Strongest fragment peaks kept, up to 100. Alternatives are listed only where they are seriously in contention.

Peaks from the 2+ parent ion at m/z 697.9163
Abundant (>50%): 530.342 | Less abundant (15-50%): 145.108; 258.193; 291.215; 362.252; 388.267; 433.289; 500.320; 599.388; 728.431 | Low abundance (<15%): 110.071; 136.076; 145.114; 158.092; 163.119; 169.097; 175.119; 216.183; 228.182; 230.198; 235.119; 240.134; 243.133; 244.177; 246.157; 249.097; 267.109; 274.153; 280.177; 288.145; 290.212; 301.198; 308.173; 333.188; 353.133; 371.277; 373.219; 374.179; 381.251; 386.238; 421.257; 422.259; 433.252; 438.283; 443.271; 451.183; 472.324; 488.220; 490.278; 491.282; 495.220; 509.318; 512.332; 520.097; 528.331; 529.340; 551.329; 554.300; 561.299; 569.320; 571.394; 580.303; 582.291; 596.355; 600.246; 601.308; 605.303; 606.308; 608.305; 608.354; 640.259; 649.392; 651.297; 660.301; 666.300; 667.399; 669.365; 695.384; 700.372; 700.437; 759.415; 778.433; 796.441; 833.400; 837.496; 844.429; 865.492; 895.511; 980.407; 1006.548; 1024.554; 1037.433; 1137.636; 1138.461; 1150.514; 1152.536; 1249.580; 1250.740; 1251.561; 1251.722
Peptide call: [+144.1021]-LLEVEHPAAK[+144.1021]
Match probability: 0.99
Modified residues: an iTRAQ 4-plex tag on the N-terminus and an iTRAQ 4-plex tag on K10
Chemical formula: C58[13C]6H107N15[15N]2O17
Precursor error: +0.5 ppm
Backbone bonds with an ion: 9 of 9
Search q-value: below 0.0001
Fragment assignments: Imm-H (110.071); whole tag (145.108); internal-PA (169.097); a1 (230.198); internal-HP (235.119); internal-PAA (240.134); internal-LE (243.133); internal-EH-H2O (249.097); b1 (258.193); internal-EH (267.109); y1 (291.215); y2 (362.252); b2 (371.277); b6 2+ (433.252); y3 (433.289); a3 (472.324); internal-EVEH (495.220); b3 (500.320); y4-H2O (512.332); y4 (530.342); y9 2+ (569.320); a4 (571.394); b4 (599.388); y5 (667.399); a5 (700.437); b5 (728.431); y6-H2O (778.433); y6 (796.441); a6 (837.496); b6 (865.492); y7 (895.511); y8-H2O (1006.548); y8 (1024.554); y9 (1137.636)

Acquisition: The biological source of the sample is Mus musculus. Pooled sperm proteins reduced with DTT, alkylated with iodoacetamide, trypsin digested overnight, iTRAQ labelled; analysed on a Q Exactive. Sample details: material: sperm; itraq mix: Cmtm4 knockout and wild type. Cleaved with trypsin. Run on Q Exactive.